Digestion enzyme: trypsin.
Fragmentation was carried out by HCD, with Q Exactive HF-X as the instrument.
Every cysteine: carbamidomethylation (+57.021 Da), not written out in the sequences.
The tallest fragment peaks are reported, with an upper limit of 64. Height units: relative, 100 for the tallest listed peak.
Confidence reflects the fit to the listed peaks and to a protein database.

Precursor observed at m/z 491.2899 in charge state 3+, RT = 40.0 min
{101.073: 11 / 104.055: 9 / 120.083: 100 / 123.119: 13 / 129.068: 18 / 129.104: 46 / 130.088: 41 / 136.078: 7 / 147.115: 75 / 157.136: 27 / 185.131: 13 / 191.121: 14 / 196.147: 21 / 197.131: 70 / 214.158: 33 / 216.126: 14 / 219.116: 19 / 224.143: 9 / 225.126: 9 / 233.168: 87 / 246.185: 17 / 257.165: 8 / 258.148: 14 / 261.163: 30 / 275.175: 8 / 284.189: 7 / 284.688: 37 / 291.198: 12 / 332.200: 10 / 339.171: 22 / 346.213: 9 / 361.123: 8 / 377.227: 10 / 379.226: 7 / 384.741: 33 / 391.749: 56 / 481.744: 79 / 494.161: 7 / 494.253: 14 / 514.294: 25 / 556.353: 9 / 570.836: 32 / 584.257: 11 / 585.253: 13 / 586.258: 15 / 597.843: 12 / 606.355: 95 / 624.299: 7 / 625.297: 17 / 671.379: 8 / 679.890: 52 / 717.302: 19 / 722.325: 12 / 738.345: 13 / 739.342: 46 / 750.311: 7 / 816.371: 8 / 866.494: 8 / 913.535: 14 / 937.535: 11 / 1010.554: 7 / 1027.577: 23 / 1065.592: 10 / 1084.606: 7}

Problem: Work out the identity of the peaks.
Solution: 101.073 immonium Q | 120.083 immonium F | 129.104 y1-H2O | 130.088 y1-NH3 | 147.115 y1 | 157.136 int(AL-CO) | 185.131 int(AL) | 191.121 int(FA-CO) | 219.116 int(FA) | 233.168 a2 | 257.165 y2-H2O | 258.148 y2-NH3 | 261.163 b2 | 275.175 y2 | 332.200 b3 | 346.213 y3 | 514.294 y9²⁺ | 556.353 y5 | 570.836 y10²⁺ | 597.843 y11-NH3²⁺ | 606.355 y11²⁺ | 671.379 y12-NH3²⁺ | 679.890 y12²⁺ | 913.535 y8 | 1010.554 y9-NH3 | 1027.577 y9

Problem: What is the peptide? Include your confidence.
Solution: IFALNSNRPLAQK
Est. probability: 99%

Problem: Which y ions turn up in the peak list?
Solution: y1, y2, y3, y5, y8, y9, y10, y11 and y12.

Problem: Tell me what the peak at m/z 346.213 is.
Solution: Ion: y3. m/z: 346.213. Corresponds to the last 3 residues (AQK), charge 1+.

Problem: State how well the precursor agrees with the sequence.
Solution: The calculated m/z comes out at 491.2842, for an error of +11.7 ppm.

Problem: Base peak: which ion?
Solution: The peak at m/z 120.083 is the ion immonium F, which here means the immonium ion of phenylalanine.